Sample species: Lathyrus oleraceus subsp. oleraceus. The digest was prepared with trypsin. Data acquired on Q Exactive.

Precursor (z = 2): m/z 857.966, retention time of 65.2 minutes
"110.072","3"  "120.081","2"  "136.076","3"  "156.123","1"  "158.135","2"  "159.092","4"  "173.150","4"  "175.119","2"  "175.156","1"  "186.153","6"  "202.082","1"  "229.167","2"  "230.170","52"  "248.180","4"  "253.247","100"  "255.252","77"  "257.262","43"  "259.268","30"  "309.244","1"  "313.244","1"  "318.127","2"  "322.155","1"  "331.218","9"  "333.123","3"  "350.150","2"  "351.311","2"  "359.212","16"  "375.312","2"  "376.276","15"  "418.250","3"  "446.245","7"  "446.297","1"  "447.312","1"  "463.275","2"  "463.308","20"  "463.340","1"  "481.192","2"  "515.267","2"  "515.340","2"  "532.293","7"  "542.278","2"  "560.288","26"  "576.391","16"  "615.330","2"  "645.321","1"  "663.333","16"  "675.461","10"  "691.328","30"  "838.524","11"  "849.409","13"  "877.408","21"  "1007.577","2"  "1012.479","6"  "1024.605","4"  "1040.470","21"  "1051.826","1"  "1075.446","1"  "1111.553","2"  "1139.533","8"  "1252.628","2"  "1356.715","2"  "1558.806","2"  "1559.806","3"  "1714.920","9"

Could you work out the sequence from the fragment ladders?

The precursor m/z of 857.966 at charge 2+ translates to a neutral mass of 1713.917 Da.

From a start of water plus a proton (19.018), the y ions read from the C-terminal end:
y1 376.276: +357.258 = K(+229.16)
y2 463.308: +87.032 = S
y3 576.391: +113.083 = L/I
y4 675.461: +99.070 = V
y5 838.524: +163.063 = Y
y6 1024.605: +186.081 = W
y(n) 1356.715: +332.110 = a stretch that the mass alone does not identify
The last y ion falls 358.21 short of MH+, which corresponds to E with the terminal +229.16

Series: b; read from: N-terminus; start: a proton (1.007):
b1 359.212: +358.205 = E with the terminal +229.16
b2 446.245: +87.033 = S
b3 560.288: +114.043 = N
b4 691.328: +131.040 = M
b5 877.408: +186.080 = W
b6 1040.470: +163.062 = Y
b7 1139.533: +99.063 = V
b8 1252.628: +113.095 = L/I
Delta (MH+ - H2O - last b): 444.29 = a gap that fits K(+229.16) + S (order open)

The peptide assignment is [+229.1629]-ESNMWYVLSK[+229.1629], for which the calculated mass is 1713.917 Da. The mass differences alone cannot distinguish L from I.

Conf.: confident, 99%
Marked peaks: 376.276 is y1 | 463.308 is y2 | 576.391 is y3 | 675.461 is y4 | 838.524 is y5 | 1024.605 is y6 | 1356.715 is y9 | 359.212 is b1 | 446.245 is b2 | 560.288 is b3 | 691.328 is b4 | 877.408 is b5 | 1040.470 is b6 | 1139.533 is b7 | 1252.628 is b8 | 1007.577 is y6-17 | 542.278 is b3-18 | 331.218 is a1 | 418.250 is a2 | 532.293 is a3 | 663.333 is a4 | 849.409 is a5 | 1012.479 is a6 | 1714.920 is p | 333.123 is int. SNM | 481.192 is int. MWY | 136.076 is imm. Y | 159.092 is imm. W | 230.170 is intact tag